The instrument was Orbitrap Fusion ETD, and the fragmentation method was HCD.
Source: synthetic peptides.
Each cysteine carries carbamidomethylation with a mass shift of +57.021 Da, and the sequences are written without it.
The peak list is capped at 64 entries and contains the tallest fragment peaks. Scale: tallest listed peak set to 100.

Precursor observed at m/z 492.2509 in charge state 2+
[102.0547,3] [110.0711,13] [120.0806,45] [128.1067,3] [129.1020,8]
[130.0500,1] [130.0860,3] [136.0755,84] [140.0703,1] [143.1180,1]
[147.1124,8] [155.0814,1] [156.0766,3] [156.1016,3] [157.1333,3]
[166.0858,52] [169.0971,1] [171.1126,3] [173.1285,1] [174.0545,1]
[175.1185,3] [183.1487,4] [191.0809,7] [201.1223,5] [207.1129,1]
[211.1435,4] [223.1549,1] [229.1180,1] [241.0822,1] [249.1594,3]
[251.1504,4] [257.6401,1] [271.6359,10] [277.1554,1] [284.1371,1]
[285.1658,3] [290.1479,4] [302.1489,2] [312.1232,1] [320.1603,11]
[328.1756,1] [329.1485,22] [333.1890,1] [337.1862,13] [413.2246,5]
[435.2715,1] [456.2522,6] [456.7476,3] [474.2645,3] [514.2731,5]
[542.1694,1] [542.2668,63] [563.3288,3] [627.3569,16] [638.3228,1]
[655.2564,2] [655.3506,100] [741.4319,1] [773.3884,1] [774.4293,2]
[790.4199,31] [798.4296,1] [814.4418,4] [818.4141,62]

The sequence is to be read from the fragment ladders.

The precursor, m/z 492.2509 with charge state 2+, has neutral mass 982.487 Da.

Beginning at a proton (1.007), read the b ions from the N-terminus:
b2 285.1658: +284.1585 = a gap that could be Q + R
b3 413.2246: +128.0588 = Q
b4 542.2668: +129.0422 = E
b5 655.3506: +113.0838 = L/I
b6 818.4141: +163.0635 = Y
Final b -> MH+ less water: 147.07 = F

The steps fix <284.1585>QELYF, where a mass stands for residues that they leave open. L = Leu or Ile.

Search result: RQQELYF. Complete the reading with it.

284.1585 = RQ (calculated 284.160)
Its calculated mass is 982.487 Da, and the precursor gives 982.487.

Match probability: 0.99
Peak identities: y1 at 166.0858, y2 at 329.1485, b2 at 285.1658, b3 at 413.2246, b4 at 542.2668, b4++ at 271.6359, b5 at 655.3506, b5++ at 328.1756, b6 at 818.4141, b5-NH3 at 638.3228, a4 at 514.2731, a5 at 627.3569, a6 at 790.4199, int. LY-CO at 249.1594, int. LY at 277.1554, imm E at 102.0547, imm F at 120.0806, imm Y at 136.0755